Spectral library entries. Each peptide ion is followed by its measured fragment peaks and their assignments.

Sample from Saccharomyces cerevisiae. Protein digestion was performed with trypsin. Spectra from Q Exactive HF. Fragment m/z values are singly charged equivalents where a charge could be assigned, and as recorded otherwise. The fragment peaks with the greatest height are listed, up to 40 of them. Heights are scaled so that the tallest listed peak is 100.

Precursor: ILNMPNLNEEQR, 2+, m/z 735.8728
120.081:3
129.102:1
153.066:1
170.093:7
175.119:5 y_1+
199.181:24 a_2+
212.103:3 internal PN
218.096:8 internal NM-CO
227.176:23 b_2+
228.134:10 internal LN
237.196:1
246.091:3 internal NM
265.191:3
296.196:1
303.177:7 y_2+
341.218:49 b_3+
342.146:2
359.173:2 internal LNM
379.234:1
396.262:5
432.218:4 y_3+
472.256:2 b_4+
561.262:3 y_4+
658.282:1 y_5-NH3+
675.304:7 y_5+
692.411:1
788.391:4 y_6+
902.429:7 y_7+
982.456:4 y_8-NH3+
999.484:100 y_8+
1130.523:12 y_9+
1227.530:2 y_10-NH3+
1244.567:17 y_10+
1357.651:1 y_11+
1368.620:1
Match confidence: secure

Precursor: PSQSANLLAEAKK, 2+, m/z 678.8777
101.071:41 imm(Q)
129.102:73 y_1-H2O+
130.087:10 y_1-NH3+
147.113:25 y_1+
157.097:49 a_2+
167.082:11 b_2-H2O+
185.092:46 b_2+
200.140:29 internal AK
216.098:26 internal SQ
253.166:24
270.193:13
275.208:25 y_2+
295.140:62 b_3-H2O+
313.151:28 b_3+
326.171:9
346.245:39 y_3+
382.170:13 b_4-H2O+
386.203:11 internal SANL
400.180:19 b_4+
409.207:11
453.209:14 b_5-H2O+
475.287:25 y_4+
497.235:12
546.325:54 y_5+
568.232:9 b_6-NH3+
585.260:12 b_6+
650.385:28
659.408:47 y_6+
661.368:9
670.359:15 parent-NH3++
681.334:13
698.348:15 b_7+
772.494:24 y_7+
886.537:51 y_8+
957.572:48 y_9+
1026.579:11
1044.605:100 y_10+
1154.646:27 y_11-H2O+
1172.663:26 y_11+
1259.695:75 y_12+
Match confidence: secure